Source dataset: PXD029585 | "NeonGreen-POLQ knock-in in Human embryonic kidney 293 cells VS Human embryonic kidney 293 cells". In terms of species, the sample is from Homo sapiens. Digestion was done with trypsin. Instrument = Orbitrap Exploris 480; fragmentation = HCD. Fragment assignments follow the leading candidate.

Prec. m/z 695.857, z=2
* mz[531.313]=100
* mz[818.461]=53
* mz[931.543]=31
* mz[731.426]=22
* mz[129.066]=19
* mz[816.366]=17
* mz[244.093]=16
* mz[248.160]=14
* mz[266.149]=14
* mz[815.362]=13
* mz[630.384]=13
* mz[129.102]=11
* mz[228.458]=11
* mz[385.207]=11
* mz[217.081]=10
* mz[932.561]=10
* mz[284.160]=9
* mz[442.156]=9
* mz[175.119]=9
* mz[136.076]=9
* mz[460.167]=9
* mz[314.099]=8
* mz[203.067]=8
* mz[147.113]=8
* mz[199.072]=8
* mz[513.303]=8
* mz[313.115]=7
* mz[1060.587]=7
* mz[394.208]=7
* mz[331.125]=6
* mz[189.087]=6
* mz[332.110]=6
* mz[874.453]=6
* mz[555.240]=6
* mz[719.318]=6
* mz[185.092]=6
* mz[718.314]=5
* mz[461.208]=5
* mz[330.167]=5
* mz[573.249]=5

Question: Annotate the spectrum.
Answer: {"147.113": "y1 +K", "248.160": "y2 +T", "531.313": "y5 +PSV", "630.384": "y6 +V", "731.426": "y7 +T", "818.461": "y8 +S", "931.543": "y9 +L", "1060.587": "y10 +E", "129.066": "b2 +GA", "244.093": "b3 +D", "331.125": "b4 +S", "460.167": "b5 +E", "573.249": "b6 +L", "129.102": "y1-18", "513.303": "y5-18", "313.115": "b4-18", "442.156": "b5-18", "555.240": "b6-18", "185.092": "internal PS", "189.087": "internal ST", "199.072": "internal SE-18", "203.067": "internal DS", "217.081": "internal SE", "266.149": "internal VPS-18", "284.160": "internal VPS", "314.099": "internal DSE-18", "330.167": "internal SEL", "332.110": "internal DSE", "385.207": "internal STVP"}

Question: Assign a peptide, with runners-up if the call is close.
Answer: GADSELSTVPSVTK
Match confidence: confident
Runners-up: none found

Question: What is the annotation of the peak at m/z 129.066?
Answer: The signal at m/z 129.066 is annotated b2: the first 2 residues (GA), charge 1+.